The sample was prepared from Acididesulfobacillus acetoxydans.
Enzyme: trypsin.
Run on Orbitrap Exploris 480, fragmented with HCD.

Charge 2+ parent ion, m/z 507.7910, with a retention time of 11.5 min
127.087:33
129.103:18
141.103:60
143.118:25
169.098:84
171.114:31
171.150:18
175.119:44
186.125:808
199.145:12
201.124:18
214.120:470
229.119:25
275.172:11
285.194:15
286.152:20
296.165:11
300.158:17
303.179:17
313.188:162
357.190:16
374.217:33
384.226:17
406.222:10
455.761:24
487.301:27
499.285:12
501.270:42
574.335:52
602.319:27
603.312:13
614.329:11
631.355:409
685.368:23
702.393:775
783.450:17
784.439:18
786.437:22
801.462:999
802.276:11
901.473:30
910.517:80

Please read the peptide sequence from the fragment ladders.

Precursor m/z = 507.7910, charge = 2+, neutral mass = 1013.567 Da.

The y ladder begins at 19.018 (water plus a proton) and is read from the C-terminus:
y1 175.119: +156.101 = R
y2 303.179: +128.060 = Q
y3 374.217: +71.038 = A
y4 487.301: +113.084 = L/I
y5 574.335: +87.034 = S
y6 631.355: +57.020 = G
y7 702.393: +71.038 = A
y8 801.462: +99.069 = V
Interval from the last y ion to the full peptide (MH+): 213.11 = a gap (could be G + R, or N + V, in either order)

b ladder (N-terminus first), start = proton (1.007):
b2 214.120: +213.113 = a gap (could be G + R, or N + V, in either order)
b3 313.188: +99.068 = V
b4 384.226: +71.038 = A

That gives (213.113 Da)VAGSLAQR; these steps do not settle the rest. L stands for leucine or isoleucine, which have the same mass.

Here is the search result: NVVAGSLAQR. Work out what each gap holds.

- NV: calculated 213.111, observed 213.113
The whole peptide comes to 1013.562 Da, against 1013.567 measured.

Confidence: confident
Interpreted peaks:
internal-VA-CO	143.118
internal-VA	171.114
internal-VV-CO	171.150
y1+	175.119
a2+	186.125
internal-VV	199.145
internal-SL	201.124
b2+	214.120
a3+	285.194
y2-NH3+	286.152
b3-NH3+	296.165
y2+	303.179
b3+	313.188
y3-NH3+	357.190
y3+	374.217
b4+	384.226
y4+	487.301
y5+	574.335
y6-NH3+	614.329
y6+	631.355
y7-NH3+	685.368
y7+	702.393
y8-H2O+	783.450
y8-NH3+	784.439
y8+	801.462
Further peaks fit a co-eluting peptide: IDALTPEQK, charge 2, m/z 507.78; its peaks: b2+ 229.119, y2+ 275.172, b3+ 300.158, y4+ 501.270, y5+ 602.319, y7+ 786.437, y8+ 901.473